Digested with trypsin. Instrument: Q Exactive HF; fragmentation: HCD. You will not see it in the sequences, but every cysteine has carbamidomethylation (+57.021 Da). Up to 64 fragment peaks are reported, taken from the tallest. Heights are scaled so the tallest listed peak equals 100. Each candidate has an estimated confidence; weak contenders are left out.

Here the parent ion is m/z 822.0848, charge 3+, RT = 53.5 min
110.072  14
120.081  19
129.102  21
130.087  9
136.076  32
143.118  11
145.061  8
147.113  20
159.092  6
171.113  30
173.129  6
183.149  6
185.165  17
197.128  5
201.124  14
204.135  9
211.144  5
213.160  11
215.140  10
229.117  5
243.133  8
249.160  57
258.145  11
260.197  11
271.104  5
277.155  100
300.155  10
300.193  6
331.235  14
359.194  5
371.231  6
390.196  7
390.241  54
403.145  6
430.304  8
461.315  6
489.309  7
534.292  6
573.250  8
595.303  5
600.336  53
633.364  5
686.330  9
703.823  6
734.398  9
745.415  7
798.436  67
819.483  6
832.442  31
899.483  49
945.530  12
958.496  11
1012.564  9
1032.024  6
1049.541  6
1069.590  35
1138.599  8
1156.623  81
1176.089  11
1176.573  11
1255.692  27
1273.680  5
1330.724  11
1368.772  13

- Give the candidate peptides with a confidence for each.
  IGSGSFGDIYHGTNLISGEEVAIK (99%)

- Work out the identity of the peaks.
  m/z 110.072: imm H
m/z 120.081: imm F
m/z 129.102: y1-18
m/z 130.087: y1-17
m/z 136.076: imm Y
m/z 143.118: a2
m/z 147.113: y1
m/z 171.113: b2
m/z 258.145: b3
m/z 260.197: y2
m/z 300.155: internal-EVA
m/z 331.235: y3
m/z 371.231: internal-LISG
m/z 403.145: internal-SGEE
m/z 430.304: y4
m/z 703.823: b14^2
m/z 734.398: y14^2
m/z 745.415: y7
m/z 832.442: y8
m/z 945.530: y9
m/z 958.496: y18^2
m/z 1032.024: y19^2
m/z 1176.089: y23^2
m/z 1255.692: y12-18
m/z 1330.724: y13

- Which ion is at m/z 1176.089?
  Peak m/z 1176.089 -> y23^2: the last 23 residues (GSGSFGDIYHGTNLISGEEVAIK), charge 2+.

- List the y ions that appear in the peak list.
  y1, y2, y3, y4, y7, y8, y9, y13, y14, y18, y19 and y23.

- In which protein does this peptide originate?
  Casein kinase I homolog HRR25 (HRR25, P29295), residues 15 to 38.